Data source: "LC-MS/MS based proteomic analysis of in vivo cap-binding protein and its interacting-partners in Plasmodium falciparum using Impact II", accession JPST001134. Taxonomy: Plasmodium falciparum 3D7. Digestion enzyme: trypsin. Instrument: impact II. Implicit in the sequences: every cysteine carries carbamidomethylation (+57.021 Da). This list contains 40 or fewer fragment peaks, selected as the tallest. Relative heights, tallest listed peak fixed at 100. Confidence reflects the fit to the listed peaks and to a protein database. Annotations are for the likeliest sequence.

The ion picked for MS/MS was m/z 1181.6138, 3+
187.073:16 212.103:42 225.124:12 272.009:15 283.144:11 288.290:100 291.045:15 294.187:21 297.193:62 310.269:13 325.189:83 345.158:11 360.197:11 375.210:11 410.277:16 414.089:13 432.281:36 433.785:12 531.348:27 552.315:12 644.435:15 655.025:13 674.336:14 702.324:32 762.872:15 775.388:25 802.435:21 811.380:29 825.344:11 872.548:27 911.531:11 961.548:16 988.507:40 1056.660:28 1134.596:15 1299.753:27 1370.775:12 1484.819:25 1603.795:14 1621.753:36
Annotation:
* 325.189 = int(PNI)
* 375.210 = b3
* 432.281 = y4
* 531.348 = y5
* 552.315 = int(PNILN)
* 644.435 = y6
* 702.324 = b14^2
* 775.388 = b7
* 811.380 = b16^2
* 872.548 = y8
* 961.548 = y18^2
* 988.507 = b9
* 1056.660 = y10
* 1299.753 = y12
* 1370.775 = y13
* 1484.819 = y14
* 1621.753 = b16
Putative peptide: (+26)-KYGIDATNVGDEGGFAPNILNANEALDLLVTAIK 35%